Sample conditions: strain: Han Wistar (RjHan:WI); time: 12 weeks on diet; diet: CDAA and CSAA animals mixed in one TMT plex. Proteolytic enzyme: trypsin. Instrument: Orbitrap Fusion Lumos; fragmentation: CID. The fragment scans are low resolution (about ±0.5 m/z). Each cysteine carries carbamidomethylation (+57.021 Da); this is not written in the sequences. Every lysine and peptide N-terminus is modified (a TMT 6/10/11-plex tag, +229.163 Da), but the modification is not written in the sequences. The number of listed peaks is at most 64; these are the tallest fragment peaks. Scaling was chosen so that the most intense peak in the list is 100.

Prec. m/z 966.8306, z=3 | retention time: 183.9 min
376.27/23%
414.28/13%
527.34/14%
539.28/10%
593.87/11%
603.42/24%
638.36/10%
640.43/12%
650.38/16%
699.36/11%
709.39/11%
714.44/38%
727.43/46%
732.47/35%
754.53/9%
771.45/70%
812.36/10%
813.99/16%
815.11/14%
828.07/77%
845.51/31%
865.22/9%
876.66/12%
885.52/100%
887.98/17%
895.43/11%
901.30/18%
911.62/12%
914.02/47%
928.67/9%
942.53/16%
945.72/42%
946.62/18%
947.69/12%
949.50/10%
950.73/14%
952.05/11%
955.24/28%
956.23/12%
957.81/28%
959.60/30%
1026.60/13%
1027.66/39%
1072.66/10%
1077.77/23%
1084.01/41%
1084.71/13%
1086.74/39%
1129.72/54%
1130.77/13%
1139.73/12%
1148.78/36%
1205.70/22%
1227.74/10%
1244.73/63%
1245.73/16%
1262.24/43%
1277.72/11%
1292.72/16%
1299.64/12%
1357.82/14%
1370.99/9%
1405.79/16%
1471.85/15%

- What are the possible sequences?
    DGTSHPAMCLQNIDGLNLENLK, probability 99%

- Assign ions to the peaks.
  376.27 -> y1; 593.87 -> b9 2+; 603.42 -> y3; 650.38 -> b10 2+; 699.36 -> a5; 709.39 -> b5-H2O; 714.44 -> b11 2+; 727.43 -> b5; 732.47 -> y4; 771.45 -> b12 2+; 828.07 -> b13 2+; 845.51 -> y5; 876.66 -> b14-H2O 2+; 885.52 -> b14 2+; 895.43 -> b7; 914.02 -> b15 2+; 942.53 -> y6-NH3; 959.60 -> y6; 1026.60 -> b8; 1027.66 -> b17 2+; 1072.66 -> y7; 1077.77 -> y17-H2O 2+; 1084.01 -> b18 2+; 1086.74 -> y17 2+; 1129.72 -> y8; 1130.77 -> y8 iso1; 1139.73 -> b19-H2O 2+; 1148.78 -> b19 2+; 1205.70 -> b20 2+; 1227.74 -> y9-NH3; 1244.73 -> y9; 1245.73 -> y9 iso1; 1262.24 -> b21 2+; 1277.72 -> y21 2+; 1299.64 -> b10; 1357.82 -> y10; 1471.85 -> y11

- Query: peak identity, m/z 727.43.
  m/z 727.43 represents b5, namely the first 5 residues (DGTSH), charge 1+.

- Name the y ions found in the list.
  y1, y3, y4, y5, y6, y7, y8, y9, y10, y11, y17 and y21.

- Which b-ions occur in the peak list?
  b5, b7, b8, b9, b10, b11, b12, b13, b14, b15, b17, b18, b19, b20 and b21.

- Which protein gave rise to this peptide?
  Pyrethroid hydrolase Ces2e (Ces2e, G3V7J5), residues 97 to 118; it is shared, with other genes numbering 1.